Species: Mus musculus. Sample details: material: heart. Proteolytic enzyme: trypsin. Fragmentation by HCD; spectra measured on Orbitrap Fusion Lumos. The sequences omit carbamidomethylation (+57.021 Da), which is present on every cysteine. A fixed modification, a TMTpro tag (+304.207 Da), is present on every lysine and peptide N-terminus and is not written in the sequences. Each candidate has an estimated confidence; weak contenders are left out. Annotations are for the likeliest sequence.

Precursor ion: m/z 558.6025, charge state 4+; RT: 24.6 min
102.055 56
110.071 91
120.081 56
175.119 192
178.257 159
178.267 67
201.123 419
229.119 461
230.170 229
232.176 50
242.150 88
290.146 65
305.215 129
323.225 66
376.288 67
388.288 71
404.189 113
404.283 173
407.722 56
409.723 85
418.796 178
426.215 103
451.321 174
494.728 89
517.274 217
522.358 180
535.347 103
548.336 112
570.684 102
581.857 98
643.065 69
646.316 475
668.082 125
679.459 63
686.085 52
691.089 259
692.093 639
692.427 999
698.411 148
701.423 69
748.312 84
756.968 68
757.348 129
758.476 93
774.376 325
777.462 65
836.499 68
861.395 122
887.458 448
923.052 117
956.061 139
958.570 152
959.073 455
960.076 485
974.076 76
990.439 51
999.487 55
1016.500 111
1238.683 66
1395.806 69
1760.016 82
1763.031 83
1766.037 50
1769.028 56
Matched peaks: y1 +K 451.321, y2 +A 522.358, y4^2+ +KD 535.347, y7 +PND 1395.806, y7^2+ 698.411, b1 +V 404.283, b2^2+ +K 418.796, b5^2+ +PND 581.857, b7^3+ +KD 570.684, a1 376.288, intact tag 305.215
Candidate peptides:
1) VKPNDKDAK | fairly high
Elemental formula: C75[13C]28H175N17[15N]8O27
Monoisotopic mass: 2230.3791 Da
Mass error: +0.8 ppm
Intensity explained: 14%
Source protein: Serine/threonine-protein phosphatase 5 (Ppp5c, Q60676)
Taxon: Mus musculus
Observed mass: 2230.381 Da
Order not fixed by the main ion series: P3-D5, K6-D7